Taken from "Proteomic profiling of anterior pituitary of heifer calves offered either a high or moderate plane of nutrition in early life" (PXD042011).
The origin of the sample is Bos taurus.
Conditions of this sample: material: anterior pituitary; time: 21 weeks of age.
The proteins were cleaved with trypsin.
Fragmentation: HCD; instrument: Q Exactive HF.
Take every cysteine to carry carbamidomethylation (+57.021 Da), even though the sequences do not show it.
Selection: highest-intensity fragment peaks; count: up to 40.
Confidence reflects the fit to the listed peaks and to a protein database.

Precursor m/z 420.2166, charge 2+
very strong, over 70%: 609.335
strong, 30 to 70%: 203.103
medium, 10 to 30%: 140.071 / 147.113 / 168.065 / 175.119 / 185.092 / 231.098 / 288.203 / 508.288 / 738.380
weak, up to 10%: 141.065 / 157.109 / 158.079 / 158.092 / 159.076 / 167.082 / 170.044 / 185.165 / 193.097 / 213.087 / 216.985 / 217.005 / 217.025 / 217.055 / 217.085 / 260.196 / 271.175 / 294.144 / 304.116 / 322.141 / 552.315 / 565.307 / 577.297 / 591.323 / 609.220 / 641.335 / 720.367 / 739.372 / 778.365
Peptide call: TDHEPLK - 0.90
PTMs: none | Molecular formula: C36H58N10O13 | Calculated monoisotopic mass: 838.4185 Da | Precursor error: +0.2 ppm | Bond coverage: 4 of 6 | Organism: Bos taurus | Residues whose order the peaks leave open: H3-P5
Annotated peaks:
  147.113 y1 +K
  260.196 y2 +L
  738.380 y6
  217.085 b2 +TD
  720.367 y6-18